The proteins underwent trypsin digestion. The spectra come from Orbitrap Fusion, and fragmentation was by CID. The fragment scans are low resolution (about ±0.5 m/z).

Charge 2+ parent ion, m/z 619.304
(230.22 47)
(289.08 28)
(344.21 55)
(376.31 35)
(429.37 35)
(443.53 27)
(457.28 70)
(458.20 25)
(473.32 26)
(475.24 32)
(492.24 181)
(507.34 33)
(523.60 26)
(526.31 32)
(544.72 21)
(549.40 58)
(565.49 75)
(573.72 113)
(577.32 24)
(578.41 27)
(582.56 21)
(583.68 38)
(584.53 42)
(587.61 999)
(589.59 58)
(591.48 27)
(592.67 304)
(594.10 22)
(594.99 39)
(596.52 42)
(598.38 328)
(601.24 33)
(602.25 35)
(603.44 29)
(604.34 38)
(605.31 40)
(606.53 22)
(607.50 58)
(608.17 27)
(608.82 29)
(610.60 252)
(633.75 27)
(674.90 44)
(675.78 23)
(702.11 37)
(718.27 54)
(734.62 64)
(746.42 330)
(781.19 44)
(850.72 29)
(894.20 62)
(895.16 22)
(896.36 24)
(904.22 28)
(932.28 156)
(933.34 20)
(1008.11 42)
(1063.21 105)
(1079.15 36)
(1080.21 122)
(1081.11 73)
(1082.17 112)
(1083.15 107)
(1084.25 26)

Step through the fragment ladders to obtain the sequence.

Precursor: m/z 619.304; charge: 2+; neutral mass: 1236.593 Da.

y ladder, read from the C-terminal end, beginning with water plus a proton (19.018):
y? 492.24: +473.22 = residues left unassigned
y? 781.19: +288.95 = tentatively C(+57.02) + E, order unknown
y? 894.20: +113.01 = L/I
Gap between the last y ion and the whole peptide (MH+): 343.40 = N with the terminal +229.16

Series: b; read from: N-terminus; start: a proton (1.007):
b1 344.21: +343.20 = N with the terminal +229.16
b2 457.28: +113.07 = L/I
b4 746.42: +289.14 = tentatively C(+57.02) + E, order unknown
b5 932.28: +185.86 = W
b6 1063.21: +130.93 = M
The last b ion falls 156.38 short of MH+ minus water, which corresponds to R

Combined: (+229.16)-NL(289.14 Da)WMR. These steps give only the mass of each gap. Any L could be I.

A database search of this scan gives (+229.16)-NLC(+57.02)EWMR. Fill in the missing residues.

C(+57.02)E accounts for the 289.14 gap (calc. 289.073).
Peptide mass: 1236.595 Da (calculated).

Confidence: 98%
Assigned peaks:
y2-17 289.08
b1 344.21
a2 429.37
b2 457.28
b2 iso1 458.20
y3-17 475.24
y3 492.24
b4 746.42
y5 781.19
y6 894.20
y6 iso1 895.16
b5 932.28
b5 iso1 933.34
b6 1063.21